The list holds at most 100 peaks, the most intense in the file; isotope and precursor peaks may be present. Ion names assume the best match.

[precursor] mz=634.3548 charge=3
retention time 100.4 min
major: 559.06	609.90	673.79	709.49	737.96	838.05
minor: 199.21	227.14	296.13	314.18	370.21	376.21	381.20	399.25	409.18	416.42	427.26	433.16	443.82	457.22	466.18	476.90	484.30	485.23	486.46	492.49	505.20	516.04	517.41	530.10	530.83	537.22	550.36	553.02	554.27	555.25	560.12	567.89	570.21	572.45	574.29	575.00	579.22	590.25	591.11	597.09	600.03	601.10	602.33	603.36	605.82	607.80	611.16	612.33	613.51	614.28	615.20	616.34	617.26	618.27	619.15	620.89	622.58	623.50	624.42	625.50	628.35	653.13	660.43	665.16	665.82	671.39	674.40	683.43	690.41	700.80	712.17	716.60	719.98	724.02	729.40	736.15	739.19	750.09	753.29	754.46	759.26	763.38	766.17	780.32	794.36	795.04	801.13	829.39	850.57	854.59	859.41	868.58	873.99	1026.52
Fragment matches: 376.21 y1, 602.33 y3, 517.41 y6(2+), 574.29 y7(2+), 609.90 y8(2+), 673.79 y9(2+), 709.49 y10(2+), 737.96 y11(2+), 794.36 y12(2+), 530.10 y12(3+), 838.05 y13(2+), 559.06 y13(3+), 227.14 b2, 314.18 b3, 427.26 b4, 484.30 b5, 683.43 b7, 868.58 b9, 199.21 a2, 628.35 prec-H2O(3+), 603.36 y3 M+1
Best candidate: LLSLGAQANFFHPEK[TMT6plex]
Estimated probability: 0.99
Modifications: a TMT 6/10/11-plex tag on K15
Chemical formula: C86[13C]4H138N21[15N]O23
Share of listed intensity explained: 55%
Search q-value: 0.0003

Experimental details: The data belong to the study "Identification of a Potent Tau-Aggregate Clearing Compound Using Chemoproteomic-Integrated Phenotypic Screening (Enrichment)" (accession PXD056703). Sampled organism(s): Homo sapiens. Experimental condition: strain: SH-SY5Y; material: cell lysate; extract: streptavidin enrichment of probe-labelled proteins. Peptides were produced with trypsin as the protease. The measurements used Orbitrap Fusion Lumos as the mass spectrometer and CID for fragmentation. Fragment tolerance: 0.5 m/z.